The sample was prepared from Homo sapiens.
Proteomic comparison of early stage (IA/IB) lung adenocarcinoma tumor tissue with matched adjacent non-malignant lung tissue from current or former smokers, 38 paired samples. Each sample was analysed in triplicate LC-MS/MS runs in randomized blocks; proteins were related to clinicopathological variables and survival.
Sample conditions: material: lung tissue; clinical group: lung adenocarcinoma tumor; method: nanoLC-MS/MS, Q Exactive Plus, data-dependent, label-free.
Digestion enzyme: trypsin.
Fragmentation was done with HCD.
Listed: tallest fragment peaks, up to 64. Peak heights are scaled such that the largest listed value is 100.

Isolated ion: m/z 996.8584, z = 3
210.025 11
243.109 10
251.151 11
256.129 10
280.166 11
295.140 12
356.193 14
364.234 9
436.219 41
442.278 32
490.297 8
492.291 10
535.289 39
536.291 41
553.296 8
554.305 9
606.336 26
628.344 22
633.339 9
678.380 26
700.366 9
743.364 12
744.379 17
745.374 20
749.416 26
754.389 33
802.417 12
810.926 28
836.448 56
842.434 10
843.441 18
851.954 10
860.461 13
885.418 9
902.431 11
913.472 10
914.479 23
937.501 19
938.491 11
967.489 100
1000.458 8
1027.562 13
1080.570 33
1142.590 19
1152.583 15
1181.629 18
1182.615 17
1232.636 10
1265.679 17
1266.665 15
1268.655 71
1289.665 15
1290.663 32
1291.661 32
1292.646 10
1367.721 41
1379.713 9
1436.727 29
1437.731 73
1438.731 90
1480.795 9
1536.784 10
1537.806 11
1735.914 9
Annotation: y4 490.30, y6 678.38, y7 749.42, y8 836.45, y9 967.49, y10 1080.57, y11 1181.63, y12 1268.66, y13 1367.72, y14 1480.80, y26 2+ 1437.73, b2 251.15, b3 364.23, b4 492.29, b5 606.34, b8 937.50, b10 1152.58, b11 1265.68, b11 2+ 633.34, b12 1379.71, b13 2+ 754.39, b14 2+ 810.93, b15 2+ 860.46, y22-H2O 2+ 1182.62, b13-H2O 2+ 745.37, b14-NH3 2+ 802.42, b15-NH3 2+ 851.95, b24-NH3 2+ 1291.66, internal QN 243.11, internal IQN 356.19
Candidate peptides:
* LHIQNPSFSQINQLVSTIMSASTTTLR with an M+1 precursor	strong, 90%
Modifications: none | Chemical formula: C129H215N37O42S | Intensity explained: 55% | Cleavages seen: 19 of 26 | Measured neutral mass: 2987.553 Da (M+1 peak)